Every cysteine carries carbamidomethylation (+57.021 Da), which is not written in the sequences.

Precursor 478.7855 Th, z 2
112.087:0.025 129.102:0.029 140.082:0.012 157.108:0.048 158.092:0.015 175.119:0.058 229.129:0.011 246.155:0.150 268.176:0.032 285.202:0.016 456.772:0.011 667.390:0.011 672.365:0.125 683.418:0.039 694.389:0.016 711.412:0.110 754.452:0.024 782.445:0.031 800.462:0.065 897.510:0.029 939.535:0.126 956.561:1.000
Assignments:
175.12	y(1)
246.16	y(2)
672.37	y(6)
800.46	y(7)
285.20	b(2)
711.41	b(6)
782.45	b(7)
157.11	y(1)-H2O
158.09	y(1)-NH3
229.13	y(2)-NH3
268.18	b(2)-NH3
694.39	b(6)-NH3
683.42	a(6)
754.45	a(7)
956.56	precursor
112.09	R-NH3 immonium
Best candidate: RKPVTEAR
Assignment confidence: 99%
Competing matches: none in contention
Modified residues: none | Elemental formula: C40H73N15O12 | Calculated monoisotopic mass: 955.5563 Da | Precursor mass error: +0.1 ppm | Intensity explained: 89% | Bond coverage: 4 of 7 | Protein match: Lactotransferrin (LTF, P02788) | Residues: 599-606 | Organism: Homo sapiens | Neutral mass: 955.556 Da | Order not fixed by the main ion series: P3-E6

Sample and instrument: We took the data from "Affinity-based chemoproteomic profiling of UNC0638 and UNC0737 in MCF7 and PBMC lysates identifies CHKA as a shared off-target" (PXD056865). The material is from Homo sapiens. Sample conditions: strain: peripheral blood mononuclear cells; material: whole cell lysate; extract: affinity pull-down on immobilised UNC0965 (biotinylated UNC0638). The protein sample was treated with trypsin for digestion. The experiment used Q Exactive as its mass spectrometer. Multiply charged fragments may be listed at their singly charged m/z, since the data were charge-deconvoluted.